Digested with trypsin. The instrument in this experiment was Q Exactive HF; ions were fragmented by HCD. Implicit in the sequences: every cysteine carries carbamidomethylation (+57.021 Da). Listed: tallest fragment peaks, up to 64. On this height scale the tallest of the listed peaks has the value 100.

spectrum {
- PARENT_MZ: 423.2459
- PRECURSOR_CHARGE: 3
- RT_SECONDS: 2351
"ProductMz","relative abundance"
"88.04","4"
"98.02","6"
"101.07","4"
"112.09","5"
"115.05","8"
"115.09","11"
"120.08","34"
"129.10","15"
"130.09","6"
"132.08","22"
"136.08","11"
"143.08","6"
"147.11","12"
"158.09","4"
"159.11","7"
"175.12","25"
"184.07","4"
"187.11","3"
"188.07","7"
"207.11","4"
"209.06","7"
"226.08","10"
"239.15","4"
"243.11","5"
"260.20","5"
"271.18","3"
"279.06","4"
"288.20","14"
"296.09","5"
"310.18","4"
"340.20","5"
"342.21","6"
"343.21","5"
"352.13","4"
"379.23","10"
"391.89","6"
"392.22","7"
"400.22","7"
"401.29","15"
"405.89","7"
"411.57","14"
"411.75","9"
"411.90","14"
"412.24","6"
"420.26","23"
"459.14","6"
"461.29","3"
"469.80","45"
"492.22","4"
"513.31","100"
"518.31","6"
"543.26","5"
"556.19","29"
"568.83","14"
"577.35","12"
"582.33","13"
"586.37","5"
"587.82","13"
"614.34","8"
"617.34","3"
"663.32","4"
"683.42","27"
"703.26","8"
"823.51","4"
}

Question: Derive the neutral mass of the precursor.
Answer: It comes to 1266.716 Da, via (m/z − 1.00728) × 3.

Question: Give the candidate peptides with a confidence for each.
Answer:
1. NQSVRPGQILR (confidence 0.99)

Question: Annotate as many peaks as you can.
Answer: 101.07 imm(Q); 112.09 imm(R-NH3); 158.09 y1-NH3+; 159.11 int(SV-CO); 175.12 y1+; 187.11 int(SV); 226.08 b2-NH3+; 243.11 b2+; 271.18 y2-NH3+; 288.20 y2+; 342.21 y6++; 343.21 int(SVR); 401.29 y3+; 411.75 y7-NH3++; 420.26 y7++; 461.29 y8-NH3++; 469.80 y8++; 513.31 y9++; 568.83 y10-NH3++; 577.35 y10++; 586.37 y5+; 683.42 y6+

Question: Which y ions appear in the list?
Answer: y1, y2, y3, y5, y6, y7, y8, y9 and y10.

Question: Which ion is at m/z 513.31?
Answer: Identity of m/z 513.31: y9++ - the last 9 residues (SVRPGQILR), charge 2+.

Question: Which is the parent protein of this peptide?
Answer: Peptidase, M23/M37 family (PBR_0475, D8DZX8), residues 310 to 320.

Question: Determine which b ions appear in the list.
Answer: b2.